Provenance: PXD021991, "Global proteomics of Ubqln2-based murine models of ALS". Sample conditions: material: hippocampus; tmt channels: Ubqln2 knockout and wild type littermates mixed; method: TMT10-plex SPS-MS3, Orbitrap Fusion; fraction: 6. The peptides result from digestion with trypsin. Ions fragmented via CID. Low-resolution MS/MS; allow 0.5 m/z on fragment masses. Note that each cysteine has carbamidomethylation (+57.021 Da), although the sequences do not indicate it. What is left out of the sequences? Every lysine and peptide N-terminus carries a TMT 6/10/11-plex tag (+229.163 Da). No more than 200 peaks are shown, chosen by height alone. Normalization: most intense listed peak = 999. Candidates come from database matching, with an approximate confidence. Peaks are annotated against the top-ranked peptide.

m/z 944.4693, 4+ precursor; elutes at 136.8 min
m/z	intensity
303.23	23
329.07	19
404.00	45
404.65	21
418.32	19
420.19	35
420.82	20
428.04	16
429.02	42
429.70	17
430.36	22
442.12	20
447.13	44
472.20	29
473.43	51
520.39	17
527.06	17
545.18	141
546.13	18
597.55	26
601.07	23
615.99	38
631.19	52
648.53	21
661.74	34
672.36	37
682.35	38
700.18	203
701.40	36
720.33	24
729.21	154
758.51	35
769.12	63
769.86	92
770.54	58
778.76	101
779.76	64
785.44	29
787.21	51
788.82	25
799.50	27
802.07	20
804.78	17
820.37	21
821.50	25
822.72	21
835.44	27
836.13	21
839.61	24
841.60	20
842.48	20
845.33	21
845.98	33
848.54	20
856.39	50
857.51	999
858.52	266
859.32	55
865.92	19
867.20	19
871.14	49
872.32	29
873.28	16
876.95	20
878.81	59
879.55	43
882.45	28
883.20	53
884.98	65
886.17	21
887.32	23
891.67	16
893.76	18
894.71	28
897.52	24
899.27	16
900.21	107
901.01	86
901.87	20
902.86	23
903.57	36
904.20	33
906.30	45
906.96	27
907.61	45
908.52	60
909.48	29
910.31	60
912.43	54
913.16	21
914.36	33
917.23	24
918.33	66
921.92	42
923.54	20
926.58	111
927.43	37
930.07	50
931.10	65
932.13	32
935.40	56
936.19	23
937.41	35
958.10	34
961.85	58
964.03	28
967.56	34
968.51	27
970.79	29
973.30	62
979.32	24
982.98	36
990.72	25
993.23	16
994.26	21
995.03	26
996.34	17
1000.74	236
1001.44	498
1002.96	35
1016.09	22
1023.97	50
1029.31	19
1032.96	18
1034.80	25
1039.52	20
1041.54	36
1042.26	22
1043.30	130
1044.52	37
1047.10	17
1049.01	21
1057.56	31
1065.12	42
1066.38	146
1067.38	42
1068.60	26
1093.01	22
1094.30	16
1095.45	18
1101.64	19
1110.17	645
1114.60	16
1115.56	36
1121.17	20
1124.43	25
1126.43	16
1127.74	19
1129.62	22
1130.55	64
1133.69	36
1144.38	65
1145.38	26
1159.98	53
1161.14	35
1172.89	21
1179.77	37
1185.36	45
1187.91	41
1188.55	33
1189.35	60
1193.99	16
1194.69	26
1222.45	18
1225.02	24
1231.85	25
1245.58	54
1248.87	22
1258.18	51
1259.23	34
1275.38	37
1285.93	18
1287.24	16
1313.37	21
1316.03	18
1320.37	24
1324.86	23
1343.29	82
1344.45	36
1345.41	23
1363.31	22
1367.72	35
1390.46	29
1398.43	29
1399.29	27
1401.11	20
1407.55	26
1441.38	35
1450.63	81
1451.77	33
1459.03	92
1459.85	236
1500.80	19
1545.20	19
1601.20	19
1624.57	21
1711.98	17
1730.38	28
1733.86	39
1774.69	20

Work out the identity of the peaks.
y2 +QR = 303.23, y9 = 1043.30, y10 +S = 1130.55, y13^2 +PAT = 700.18, y19^2 = 1001.44, y20^2 +M = 1066.38, y21^2 +S = 1110.17, b5 = 758.51, b8 +VPS = 1041.54, y14^2 or b13^2 = 729.21, y7 or b6 = 857.51, a7 or y8-H2O = 926.58, y29-H2O^2 or b28-H2O^2 = 1450.63, y29^2 or b28^2 = 1459.85

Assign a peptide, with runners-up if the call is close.
VLSQTVPSSGTNGVSMPADCTGPATSVSPENLTQR, probability 0.99

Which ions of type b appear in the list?
b5 and b8.